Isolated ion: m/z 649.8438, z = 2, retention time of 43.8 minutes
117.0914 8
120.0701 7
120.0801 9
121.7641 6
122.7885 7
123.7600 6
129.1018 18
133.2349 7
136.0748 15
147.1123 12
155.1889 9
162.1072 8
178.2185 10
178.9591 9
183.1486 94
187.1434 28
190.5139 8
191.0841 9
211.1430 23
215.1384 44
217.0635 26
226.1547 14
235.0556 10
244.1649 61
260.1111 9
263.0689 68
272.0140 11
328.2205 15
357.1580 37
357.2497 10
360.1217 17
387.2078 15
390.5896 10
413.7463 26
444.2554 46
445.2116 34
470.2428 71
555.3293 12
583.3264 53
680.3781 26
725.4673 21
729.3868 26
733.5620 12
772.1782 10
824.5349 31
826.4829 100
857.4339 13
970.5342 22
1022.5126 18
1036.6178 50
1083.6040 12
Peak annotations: 147.11 = y1, 244.16 = y2, 357.25 = y3, 826.48 = y7, 413.75 = y7(2+), 1036.62 = y9, 263.07 = b2, 360.12 = b3, 129.10 = y1-H2O, 226.15 = y2-H2O, 357.16 = internal PVC[+57.0215], 387.21 = internal C[+57.0215]LI, 470.24 = internal IPVC[+57.0215], 583.33 = internal PVC[+57.0215]LI, 680.38 = internal PIPVC[+57.0215]L
Interpretation: M[+15.9949]DPIPVC[+57.0215]LIPK
Match confidence: firm, 99%
Next best: none
Calculated monoisotopic mass: 1297.6774 Da
Precursor error: -3.4 ppm
Intensity explained: 47%
Bond coverage: 6 of 10
Source protein: NH(3)-dependent NAD(+) synthetase (Fjoh_1792, A5FJ01)
Taxon: Flavobacterium johnsoniae

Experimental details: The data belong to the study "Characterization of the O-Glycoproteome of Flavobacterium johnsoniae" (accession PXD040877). Species sampled: Flavobacterium johnsoniae UW101. Conditions of this sample: strain: UW101; extract: SDS-PAGE gel bands, trypsin digest. Digestion enzyme: trypsin. What were the spectra measured on? Orbitrap Fusion Lumos.